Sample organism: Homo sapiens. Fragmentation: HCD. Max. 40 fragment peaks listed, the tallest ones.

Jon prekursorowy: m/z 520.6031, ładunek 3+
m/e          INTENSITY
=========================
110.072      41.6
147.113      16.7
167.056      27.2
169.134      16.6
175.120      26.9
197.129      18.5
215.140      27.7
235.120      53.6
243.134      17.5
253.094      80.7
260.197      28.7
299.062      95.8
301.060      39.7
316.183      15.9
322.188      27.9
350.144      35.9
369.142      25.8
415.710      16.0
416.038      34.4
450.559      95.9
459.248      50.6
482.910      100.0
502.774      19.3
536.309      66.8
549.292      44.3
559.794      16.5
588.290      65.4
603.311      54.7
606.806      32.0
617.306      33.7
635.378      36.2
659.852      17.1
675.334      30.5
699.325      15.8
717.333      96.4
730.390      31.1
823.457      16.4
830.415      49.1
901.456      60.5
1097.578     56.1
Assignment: IPHDPVALEEHFR
Reliability: almost certain
Modifications: none
Elemental formula: C71H106N20O20
Monoisotopic mass: 1558.7892 Da
Mass error: -1.1 ppm
Intensity explained: 56%
Cleavages seen: 11 of 12
Source protein: Differentially expressed in FDCP 6 homolog (DEF6, Q9H4E7)
Location: 44-56
Taxon: Homo sapiens
Stretches of unproven order: P5-V6
Fragment ions:
imm H	110.072
y1	175.120
y2	322.188
int(PHD)	350.144
y6²⁺	415.710
y11³⁺	450.559
y3	459.248
y12³⁺	482.910
y9²⁺	549.292
y4	588.290
y10²⁺	606.806
int(PHDPVA)	617.306
y11²⁺	675.334
y5-H2O	699.325
y5	717.333
b7	730.390
y6	830.415
y7	901.456
y9	1097.578